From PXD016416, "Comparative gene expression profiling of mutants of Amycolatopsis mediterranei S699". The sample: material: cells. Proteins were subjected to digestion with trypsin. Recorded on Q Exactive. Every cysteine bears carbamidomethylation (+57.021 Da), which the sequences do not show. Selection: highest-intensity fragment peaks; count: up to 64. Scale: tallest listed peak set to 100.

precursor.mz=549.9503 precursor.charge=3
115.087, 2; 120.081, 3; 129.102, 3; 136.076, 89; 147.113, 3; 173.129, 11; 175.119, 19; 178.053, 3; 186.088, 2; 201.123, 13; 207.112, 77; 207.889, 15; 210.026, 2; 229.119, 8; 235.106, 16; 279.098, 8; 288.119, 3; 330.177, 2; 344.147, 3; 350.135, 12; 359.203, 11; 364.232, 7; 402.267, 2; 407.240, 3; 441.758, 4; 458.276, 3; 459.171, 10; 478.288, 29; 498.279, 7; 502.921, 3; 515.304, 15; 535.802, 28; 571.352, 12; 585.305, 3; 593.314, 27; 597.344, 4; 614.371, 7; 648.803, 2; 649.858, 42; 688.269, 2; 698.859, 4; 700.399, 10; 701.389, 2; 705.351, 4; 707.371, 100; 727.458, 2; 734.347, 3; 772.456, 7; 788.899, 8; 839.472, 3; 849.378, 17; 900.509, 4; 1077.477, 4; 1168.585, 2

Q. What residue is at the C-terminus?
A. Arginine (R).

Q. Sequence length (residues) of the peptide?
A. Length: 14 residues.

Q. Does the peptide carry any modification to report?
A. No.

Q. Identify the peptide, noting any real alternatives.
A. AYDLDDVEIVPSRR
Confidence: secure
Alternatives: none close

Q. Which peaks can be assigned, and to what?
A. {"136.076": "imm Y", "175.119": "y(1)", "201.123": "int(DL-28)", "207.112": "a(2)", "229.119": "int(DL)", "235.106": "b(2)", "279.098": "int(YD)", "344.147": "int(DLD)", "350.135": "b(3)", "364.232": "y(6)(2+)", "459.171": "int(DLDD)", "478.288": "y(8)(2+)", "498.279": "y(4)-17", "515.304": "y(4)", "535.802": "y(9)(2+)", "593.314": "y(10)(2+)", "597.344": "y(5)-17", "614.371": "y(5)", "649.858": "y(11)(2+)", "698.859": "y(12)-17(2+)", "707.371": "y(12)(2+)", "727.458": "y(6)", "788.899": "y(13)(2+)", "839.472": "y(7)-17", "1168.585": "y(10)-17"}

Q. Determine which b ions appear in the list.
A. b2 and b3.

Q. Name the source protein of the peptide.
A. Inosine 5-monophosphate dehydrogenase (RAM_03950, A0A9R0NRF6), residues 16 to 29.

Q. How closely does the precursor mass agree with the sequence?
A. A theoretical m/z of 549.9494 puts the error at +1.6 ppm.

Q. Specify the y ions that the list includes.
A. y1, y4, y5, y6, y8, y9, y10, y11, y12 and y13.